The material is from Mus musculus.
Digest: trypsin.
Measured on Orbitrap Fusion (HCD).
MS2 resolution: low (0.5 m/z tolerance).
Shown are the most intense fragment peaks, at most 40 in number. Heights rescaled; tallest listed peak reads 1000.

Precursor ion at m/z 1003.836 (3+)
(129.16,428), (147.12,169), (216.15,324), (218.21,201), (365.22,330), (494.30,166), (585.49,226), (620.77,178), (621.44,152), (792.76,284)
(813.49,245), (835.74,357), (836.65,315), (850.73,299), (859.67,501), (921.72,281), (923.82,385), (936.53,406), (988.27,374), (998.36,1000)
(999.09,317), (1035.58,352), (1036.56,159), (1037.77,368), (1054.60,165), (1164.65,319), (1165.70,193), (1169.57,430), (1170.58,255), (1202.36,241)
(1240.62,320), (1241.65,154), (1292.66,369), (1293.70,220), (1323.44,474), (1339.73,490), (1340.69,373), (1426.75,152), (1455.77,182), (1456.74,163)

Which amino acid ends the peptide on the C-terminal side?
Residue: lysine (K).

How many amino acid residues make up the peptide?
The peptide is 26 residues long.

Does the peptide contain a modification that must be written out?
Modifications to report: none.

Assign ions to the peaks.
| m/z | ion |
|---|---|
| 859.67 | b15++ |
| 1339.73 | b12 |
| 1323.44 | b23++ |
| 1169.57 | b10 |
| 129.16 | y1-H2O |
| 936.53 | y8 |
| 923.82 | b16++ |
| 988.27 | b17++ |
| 1340.69 | b12 13C |
| 1292.66 | y11 |
| 1037.77 | b18++ |
| 835.74 | y14++ |
| 1035.58 | y9 |
| 365.22 | y3 |
| 1240.62 | b11 |
| 1164.65 | y10 |
| 850.73 | b15-H2O++ |
| 792.76 | y13++ |
| 1170.58 | b10 13C |
| 813.49 | b7 |
| 1202.36 | b21++ |
| 585.49 | b10++ |
| 1293.70 | y11 13C |
| 218.21 | y2 |
| 1165.70 | y10 13C |
| 1455.77 | y12 |
| 620.77 | b11++ |
| 147.12 | y1 |
| 494.30 | y4 |
| 1054.60 | b9 |
| 1456.74 | y12 13C |
| 1241.65 | b11 13C |
| 1426.75 | b13 |

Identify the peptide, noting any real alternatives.
GERLNQDQLDAVSKYQEVTNNLEFAK
Posterior probability: 0.99

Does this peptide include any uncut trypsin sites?
missed=2; after R3 and K14.

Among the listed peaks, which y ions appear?
y1, y2, y3, y4, y8, y9, y10, y11, y12, y13 and y14.

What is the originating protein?
Caprin-1 (Caprin1, Q60865), residues 83 to 108.